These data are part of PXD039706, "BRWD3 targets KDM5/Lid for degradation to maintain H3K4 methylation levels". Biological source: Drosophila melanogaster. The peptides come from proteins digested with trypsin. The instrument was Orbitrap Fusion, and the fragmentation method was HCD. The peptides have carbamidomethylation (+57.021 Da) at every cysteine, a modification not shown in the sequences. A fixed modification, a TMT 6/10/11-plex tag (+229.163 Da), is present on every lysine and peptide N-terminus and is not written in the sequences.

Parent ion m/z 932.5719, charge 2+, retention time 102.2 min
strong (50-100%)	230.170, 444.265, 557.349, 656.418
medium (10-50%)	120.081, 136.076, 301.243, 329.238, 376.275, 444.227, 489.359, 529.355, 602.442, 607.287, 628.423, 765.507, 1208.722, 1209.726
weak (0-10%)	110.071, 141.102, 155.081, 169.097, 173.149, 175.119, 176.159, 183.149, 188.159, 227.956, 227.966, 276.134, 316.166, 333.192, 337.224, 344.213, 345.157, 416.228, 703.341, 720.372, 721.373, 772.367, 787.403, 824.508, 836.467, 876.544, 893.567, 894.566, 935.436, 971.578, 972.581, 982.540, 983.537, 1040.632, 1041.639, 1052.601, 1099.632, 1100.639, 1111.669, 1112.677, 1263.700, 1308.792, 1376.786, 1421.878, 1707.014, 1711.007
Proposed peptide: VDLVPAFQYLLK
Reliability: 99%
Modifications: only the fixed ones
Elemental formula: C85[13C]8H148N16[15N]2O21
Share of listed intensity explained: 77%
Bonds covered: 11 of 11
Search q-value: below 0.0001
Protein match: Serine/threonine-protein phosphatase PP2A 65 kDa regulatory subunit (Pp2A-29B, P36179)
Protein positions: 283-294
Organism: Drosophila melanogaster
Peak labels: 444.265 is b2; 557.349 is b3; 656.418 is b4; 230.170 is intact tag; 376.275 is y1; 1208.722 is y8; 489.359 is y2; 120.081 is F immonium; 628.423 is a4; 765.507 is y4; 444.227 is internal PAFQ; 329.238 is b1; 136.076 is Y immonium; 602.442 is y3; 301.243 is a1; 529.355 is a3; 607.287 is internal PAFQY; 824.508 is b6; 169.097 is internal PA; 316.166 is internal PAF; 720.372 is internal PAFQYL; 1041.639 is y6 13C; 276.134 is internal FQ; 1040.632 is y6; 894.566 is y5 13C; 1099.632 is b8; 1112.677 is y7 13C; 893.567 is y5; 971.578 is b7; 876.544 is y5-NH3; 1111.669 is y7; 141.102 is internal PA-CO